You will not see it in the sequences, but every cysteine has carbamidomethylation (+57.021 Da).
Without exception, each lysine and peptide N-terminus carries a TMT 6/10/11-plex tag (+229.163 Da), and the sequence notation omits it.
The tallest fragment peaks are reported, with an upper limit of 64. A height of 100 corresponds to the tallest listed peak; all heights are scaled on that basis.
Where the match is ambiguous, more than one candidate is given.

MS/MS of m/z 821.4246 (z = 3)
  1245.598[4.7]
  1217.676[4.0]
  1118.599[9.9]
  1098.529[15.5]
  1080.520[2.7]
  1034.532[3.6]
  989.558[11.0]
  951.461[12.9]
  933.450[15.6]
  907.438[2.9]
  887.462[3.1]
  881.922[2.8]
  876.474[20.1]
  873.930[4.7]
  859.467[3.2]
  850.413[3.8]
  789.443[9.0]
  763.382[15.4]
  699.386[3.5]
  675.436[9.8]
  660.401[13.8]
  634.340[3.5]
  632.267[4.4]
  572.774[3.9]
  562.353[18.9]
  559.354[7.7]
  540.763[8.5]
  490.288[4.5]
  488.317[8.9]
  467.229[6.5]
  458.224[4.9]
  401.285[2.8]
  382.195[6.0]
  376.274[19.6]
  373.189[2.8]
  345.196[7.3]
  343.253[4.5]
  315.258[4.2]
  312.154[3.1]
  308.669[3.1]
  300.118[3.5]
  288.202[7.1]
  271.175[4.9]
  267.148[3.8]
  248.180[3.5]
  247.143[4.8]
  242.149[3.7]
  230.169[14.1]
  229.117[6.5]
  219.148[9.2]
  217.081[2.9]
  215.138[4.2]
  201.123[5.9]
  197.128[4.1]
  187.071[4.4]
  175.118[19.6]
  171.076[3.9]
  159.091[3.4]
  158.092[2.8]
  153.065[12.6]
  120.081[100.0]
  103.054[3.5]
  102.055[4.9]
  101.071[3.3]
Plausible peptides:
* IM[+15.9949]SGESTFFVELSETASILR	confident
Modifications: oxidation on M2 | Calculated mass: 2461.2613 Da | Matched intensity: 70% | From protein: DNA mismatch repair protein Msh6 (Msh6, P54276) | Position in protein: 1181-1200 | Protein's organism: Mus musculus | Measured neutral mass: 2461.252 Da | Residues the ladder does not order: S3-G4
Peak annotations: 175.12 (y1), 288.20 (y2), 401.29 (y3), 488.32 (y4), 559.35 (y5), 660.40 (y6), 789.44 (y7), 876.47 (y8), 989.56 (y9), 1118.60 (y10), 1217.68 (y11), 343.25 (b1), 490.29 (b2), 634.34 (b4), 763.38 (b5), 850.41 (b6), 951.46 (b7), 1098.53 (b8), 1245.60 (b9), 158.09 (y1-NH3), 271.18 (y2-NH3), 699.39 (b5-CH4SO), 887.46 (b7-CH4SO), 933.45 (b7-H2O), 1034.53 (b8-CH4SO), 1080.52 (b8-H2O), 315.26 (a1), 187.07 (internal GE), 201.12 (internal LS), 217.08 (internal ES), 219.15 (internal FV-CO), 229.12 (internal VE), 247.14 (internal FV), 102.06 (immonium E), 120.08 (immonium F), 230.17 (cleaved tag)

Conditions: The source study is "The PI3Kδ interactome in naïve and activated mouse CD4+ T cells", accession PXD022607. The sample was taken from Mus musculus. Conditions of this sample: material: CD4+ T cell blasts; extract: streptavidin affinity purification; mixed: p110δ-AviTag vs control pull-down, unstimulated vs TCR-stimulated. Peptides were produced with trypsin as the protease. Setup: Q Exactive Plus, HCD.